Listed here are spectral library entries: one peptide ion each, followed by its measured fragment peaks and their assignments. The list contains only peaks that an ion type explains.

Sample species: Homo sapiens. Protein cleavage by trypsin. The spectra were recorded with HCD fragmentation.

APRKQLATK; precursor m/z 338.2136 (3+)
129.102 999 y1-H2O
130.086 426 y1-NH3
147.112 512 y1
173.092 59 internal AT
185.128 86 internal LA
230.149 174 y2-H2O
248.160 573 y2
254.160 122 internal PR
282.173 139 b5-H2O++
282.665 148 b5-NH3++
291.179 234 b5++
301.187 67 y3-H2O
314.534 340 y8+++
319.197 440 y3
347.720 172 b6++
382.255 227 internal PRK
383.238 86 b7++
422.770 68 y7++
432.280 280 y4
453.291 296 b4
462.291 111 y8-H2O++
462.783 202 y8-NH3++
471.296 698 y8++
510.312 103 internal PRKQ
543.311 83 y5-NH3
581.350 187 b5
623.396 78 internal PRKQL
666.440 97 a6
677.406 74 b6-NH3
694.434 244 b6
Confidence in the match: 99%